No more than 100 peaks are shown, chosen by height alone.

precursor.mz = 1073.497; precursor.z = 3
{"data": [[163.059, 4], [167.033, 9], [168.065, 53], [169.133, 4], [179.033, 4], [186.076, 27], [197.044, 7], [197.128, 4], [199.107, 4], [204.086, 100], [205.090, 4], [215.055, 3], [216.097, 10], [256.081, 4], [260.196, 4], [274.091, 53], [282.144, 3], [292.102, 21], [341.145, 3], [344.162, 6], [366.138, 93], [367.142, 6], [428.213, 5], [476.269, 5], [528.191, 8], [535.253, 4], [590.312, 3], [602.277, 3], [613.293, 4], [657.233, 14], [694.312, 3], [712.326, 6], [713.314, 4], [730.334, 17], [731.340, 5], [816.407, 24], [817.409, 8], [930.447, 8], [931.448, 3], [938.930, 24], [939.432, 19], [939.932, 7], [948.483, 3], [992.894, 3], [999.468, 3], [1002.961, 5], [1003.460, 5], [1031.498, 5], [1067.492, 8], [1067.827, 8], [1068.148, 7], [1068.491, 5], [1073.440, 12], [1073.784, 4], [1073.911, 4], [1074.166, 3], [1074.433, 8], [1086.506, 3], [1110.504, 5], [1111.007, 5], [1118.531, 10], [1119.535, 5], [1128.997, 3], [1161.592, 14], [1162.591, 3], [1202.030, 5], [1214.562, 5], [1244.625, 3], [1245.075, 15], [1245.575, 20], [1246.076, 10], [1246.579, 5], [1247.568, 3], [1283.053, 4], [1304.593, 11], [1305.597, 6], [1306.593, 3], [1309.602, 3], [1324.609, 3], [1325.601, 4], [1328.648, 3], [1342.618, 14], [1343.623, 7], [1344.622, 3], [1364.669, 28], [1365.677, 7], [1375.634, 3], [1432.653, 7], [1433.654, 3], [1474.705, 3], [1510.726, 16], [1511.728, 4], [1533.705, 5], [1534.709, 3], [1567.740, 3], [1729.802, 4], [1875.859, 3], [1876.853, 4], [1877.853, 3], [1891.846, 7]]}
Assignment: NTSPTTQPTASGAGAPVM(ox)TGAGESTNPENSELK
Posterior probability: 0.99
Mods: oxidation on M18; Molecular formula: C130H212N38O55S; Calculated mass: 3217.4681 Da; Share of listed intensity explained: 38%; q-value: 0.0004; Measured neutral mass: 3217.469 Da; Residues the ladder does not order: N1-T2, S3-T6, P8-A10, G12-A13, G14-A15, P16-M18, G22-E23, P27-E28, S30-E31, L32-K33
Peak assignments:
* 260.196 = y2
* 476.269 = y4
* 590.312 = y5
* 816.407 = y7
* 930.447 = y8
* 1031.498 = y9
* 1118.531 = y10
* 1304.593 = y12
* 1375.634 = y13
* 1432.653 = y14
* 1533.705 = y15
* 1876.853 = y18
* 938.930 = y18++
* 1002.961 = y20++
* 1110.504 = y23++
* 1245.075 = y26++
* 216.097 = b2
* 602.277 = b6
* 730.334 = b7
* 999.468 = b10
* 1086.506 = b11
* 1214.562 = b13
* 1342.618 = b15
* 712.326 = b7-H2O
* 713.314 = b7-NH3
* 1324.609 = b15-H2O
* 1325.601 = b15-NH3
* 1067.492 = prec-H2O+++
* 341.145 = int. NPE
* 344.162 = int. PVM(ox)
* 428.213 = int. PTTQ
* 731.340 = b7 iso1
* 817.409 = y7 iso1
* 931.448 = y8 iso1
* 939.432 = y18++ iso1
* 939.932 = y18++ iso2
* 1003.460 = y20++ iso1
* 1067.827 = prec-H2O+++ iso1
* 1111.007 = y23++ iso1
* 1119.535 = y10 iso1
* 1245.575 = y26++ iso1
* 1246.076 = y26++ iso2
* 1246.579 = y26++ iso3
* 1305.597 = y12 iso1
* 1306.593 = y12 iso2
* 1343.623 = b15 iso1
* 1344.622 = b15 iso2
* 1433.654 = y14 iso1
* 1534.709 = y15 iso1
* 1877.853 = y18 iso1

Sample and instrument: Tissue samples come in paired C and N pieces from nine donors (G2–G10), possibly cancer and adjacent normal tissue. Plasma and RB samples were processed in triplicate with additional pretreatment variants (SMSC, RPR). Proteins digested either in solution (ISD) or by protein aggregation capture (PAC); optional plasma pretreatments coded SMSC and RPR; LC-MS/MS proteomics. enzyme=trypsin. Tandem mass spectra were obtained by HCD.